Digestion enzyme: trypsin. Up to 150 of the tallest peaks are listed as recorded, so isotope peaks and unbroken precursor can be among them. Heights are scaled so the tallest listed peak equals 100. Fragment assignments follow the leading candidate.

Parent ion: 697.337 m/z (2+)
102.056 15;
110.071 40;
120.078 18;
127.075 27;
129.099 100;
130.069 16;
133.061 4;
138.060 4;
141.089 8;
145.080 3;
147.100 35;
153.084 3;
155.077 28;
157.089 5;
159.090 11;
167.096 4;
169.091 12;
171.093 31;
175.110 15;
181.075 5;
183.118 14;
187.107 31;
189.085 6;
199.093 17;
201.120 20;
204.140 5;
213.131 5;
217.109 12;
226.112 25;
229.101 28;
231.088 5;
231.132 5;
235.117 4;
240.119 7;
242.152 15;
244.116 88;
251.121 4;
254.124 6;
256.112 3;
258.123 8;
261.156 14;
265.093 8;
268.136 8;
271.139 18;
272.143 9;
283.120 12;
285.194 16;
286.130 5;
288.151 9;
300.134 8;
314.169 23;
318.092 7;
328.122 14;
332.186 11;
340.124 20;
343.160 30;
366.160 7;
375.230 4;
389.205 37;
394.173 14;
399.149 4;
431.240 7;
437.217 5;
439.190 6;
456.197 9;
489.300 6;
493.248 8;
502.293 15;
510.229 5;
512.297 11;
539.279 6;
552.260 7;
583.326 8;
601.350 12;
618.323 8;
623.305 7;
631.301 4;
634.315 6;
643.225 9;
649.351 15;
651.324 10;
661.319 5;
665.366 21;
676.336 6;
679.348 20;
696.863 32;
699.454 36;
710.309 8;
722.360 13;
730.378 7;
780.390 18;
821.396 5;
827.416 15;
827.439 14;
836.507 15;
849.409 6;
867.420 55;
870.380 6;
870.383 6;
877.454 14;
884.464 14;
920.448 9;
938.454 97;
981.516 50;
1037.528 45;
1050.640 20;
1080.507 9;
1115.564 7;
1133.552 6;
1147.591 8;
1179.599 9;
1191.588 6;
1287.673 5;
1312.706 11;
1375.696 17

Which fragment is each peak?
261.156: y3
332.186: y4
502.293: y6
665.366: y7
780.390: y8
867.420: y9
938.454: y10
1037.528: y11
187.107: y2-17
849.409: y9-18
920.448: y10-18
1147.591: y12-18
340.124: b4-17
439.190: b5-17
510.229: b6-17
242.152: LGA internal

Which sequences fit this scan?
{"GNGQVASDYLGAGGK": "99%"}

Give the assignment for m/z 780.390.
m/z 780.390 is due to y8, that is, the last 8 residues (DYLGAGGK), charge 1+.

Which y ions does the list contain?
y3, y4, y6, y7, y8, y9, y10 and y11.